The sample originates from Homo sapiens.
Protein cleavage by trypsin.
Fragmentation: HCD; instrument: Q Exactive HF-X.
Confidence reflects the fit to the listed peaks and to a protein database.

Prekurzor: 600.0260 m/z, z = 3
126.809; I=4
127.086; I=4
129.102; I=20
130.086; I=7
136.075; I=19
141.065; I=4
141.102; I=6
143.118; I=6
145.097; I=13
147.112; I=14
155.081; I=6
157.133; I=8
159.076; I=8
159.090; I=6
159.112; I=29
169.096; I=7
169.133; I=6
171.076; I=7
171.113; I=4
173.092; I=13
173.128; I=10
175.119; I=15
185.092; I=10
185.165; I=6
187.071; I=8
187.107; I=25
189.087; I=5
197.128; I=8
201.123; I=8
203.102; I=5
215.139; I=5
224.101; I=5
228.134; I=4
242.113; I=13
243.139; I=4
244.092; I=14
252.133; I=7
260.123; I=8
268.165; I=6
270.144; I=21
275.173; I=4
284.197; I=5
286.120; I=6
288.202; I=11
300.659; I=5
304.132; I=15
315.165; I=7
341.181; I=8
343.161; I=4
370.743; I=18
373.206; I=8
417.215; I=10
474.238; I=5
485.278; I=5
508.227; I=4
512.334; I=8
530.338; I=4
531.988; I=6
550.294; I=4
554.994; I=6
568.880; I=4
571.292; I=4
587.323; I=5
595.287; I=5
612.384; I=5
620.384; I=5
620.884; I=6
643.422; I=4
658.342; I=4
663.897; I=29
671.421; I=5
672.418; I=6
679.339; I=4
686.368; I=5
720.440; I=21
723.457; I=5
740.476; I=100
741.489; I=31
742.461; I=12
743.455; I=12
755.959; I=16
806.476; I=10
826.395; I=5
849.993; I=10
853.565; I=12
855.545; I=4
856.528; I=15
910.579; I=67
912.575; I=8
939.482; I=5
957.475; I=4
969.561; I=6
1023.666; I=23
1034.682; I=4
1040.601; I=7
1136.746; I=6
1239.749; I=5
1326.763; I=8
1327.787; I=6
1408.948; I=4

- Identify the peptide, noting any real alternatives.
  VSTALSCLLGLPLRVQK
Confidence: 0.99

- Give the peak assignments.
  129.10 [y(1)-H2O], 130.09 [y(1)-NH3], 143.12 [internal LG-CO], 145.10 [internal TA-CO], 147.11 [y(1)], 155.08 [internal TA-H2O], 159.11 [a(2)], 169.10 [b(2)-H2O], 171.08 [internal ST-H2O], 171.11 [internal LG], 173.09 [internal TA], 173.13 [internal LS-CO], 187.11 [b(2)], 189.09 [internal ST], 201.12 [internal LS], 228.13 [internal VQ], 242.11 [internal STA-H2O], 260.12 [internal STA], 268.17 [internal GLP], 270.14 [b(3)-H2O], 275.17 [y(2)], 284.20 [internal LLG], 286.12 [internal LSC-H2O], 304.13 [internal LSC], 341.18 [b(4)-H2O], 370.74 [y(6) 2+], 373.21 [internal STAL], 417.22 [internal LSCL], 512.33 [y(9) 2+], 530.34 [y(4)], 568.88 [y(10) 2+], 620.38 [y(11) 2+], 620.88 [y(11) 2+ iso1], 643.42 [y(5)], 663.90 [y(12) 2+], 720.44 [y(13) 2+], 723.46 [y(6)-NH3], 740.48 [y(6)], 755.96 [y(14) 2+], 806.48 [y(15) 2+], 849.99 [y(16) 2+], 853.57 [y(7)], 910.58 [y(8)], 1023.67 [y(9)], 1136.75 [y(10)], 1239.75 [y(11)]

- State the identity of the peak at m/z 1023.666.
  m/z 1023.666 is labelled y(9), which refers to the last 9 residues (LGLPLRVQK), charge 1+.

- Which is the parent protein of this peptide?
  RNA 3'-terminal phosphate cyclase (RTCA, O00442), residues 22 to 38.

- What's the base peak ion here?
  m/z 740.476, ion y(6), the last 6 residues (PLRVQK), charge 1+.

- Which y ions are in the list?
  y1, y2, y4, y5, y6, y7, y8, y9, y10, y11, y12, y13, y14, y15 and y16.